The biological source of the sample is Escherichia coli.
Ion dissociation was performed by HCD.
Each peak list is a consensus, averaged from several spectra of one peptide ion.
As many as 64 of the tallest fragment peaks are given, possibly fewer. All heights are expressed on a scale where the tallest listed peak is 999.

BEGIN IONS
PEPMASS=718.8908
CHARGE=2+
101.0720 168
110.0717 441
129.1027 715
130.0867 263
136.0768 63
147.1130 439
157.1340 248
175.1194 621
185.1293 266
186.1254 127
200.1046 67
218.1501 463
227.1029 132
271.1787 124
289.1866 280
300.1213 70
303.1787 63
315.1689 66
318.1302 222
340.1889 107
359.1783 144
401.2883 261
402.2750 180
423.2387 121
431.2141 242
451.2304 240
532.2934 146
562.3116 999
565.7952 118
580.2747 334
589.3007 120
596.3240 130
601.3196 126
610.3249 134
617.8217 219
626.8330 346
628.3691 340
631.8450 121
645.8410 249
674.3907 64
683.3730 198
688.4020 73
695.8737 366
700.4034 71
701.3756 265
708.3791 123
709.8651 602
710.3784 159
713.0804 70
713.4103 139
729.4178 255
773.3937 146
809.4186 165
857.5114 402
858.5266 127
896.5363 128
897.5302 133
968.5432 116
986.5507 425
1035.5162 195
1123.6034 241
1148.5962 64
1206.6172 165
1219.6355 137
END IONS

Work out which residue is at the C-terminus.
Lysine, written K.

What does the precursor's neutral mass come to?
With 1.00728 as the proton mass, (m/z − 1.00728) × 2 = 1435.767 Da.

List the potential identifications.
ALEHEKTPELAAK (very high, 99%)

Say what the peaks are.
110.07: imm(H), 129.10: y1-H2O, 130.09: y1-NH3, 147.11: y1, 157.13: a2, 185.13: b2, 218.15: y2, 227.10: internal PE, 271.18: y3-H2O, 289.19: y3, 340.19: internal PEL, 402.28: y4, 423.24: a4, 451.23: b4, 562.31: y10 2+, 565.80: b10-H2O 2+, 580.27: b5, 601.32: b11-H2O 2+, 610.32: b11 2+, 617.82: y11-H2O 2+, 626.83: y11 2+, 628.37: y6, 645.84: b12 2+, 683.37: y12 2+, 708.38: b6, 710.38: precursor-NH3 2+, 729.42: y7, 809.42: b7, 857.51: y8, 858.53: y8 isotope, 968.54: y9-H2O, 986.55: y9, 1035.52: b9, 1123.60: y10, 1148.60: b10, 1219.64: b11

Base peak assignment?
Assignment for m/z 562.3116: y10 2+, i.e. the last 10 residues (HEKTPELAAK), charge 2+.

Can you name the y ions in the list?
y1, y2, y3, y4, y6, y7, y8, y9, y10, y11 and y12.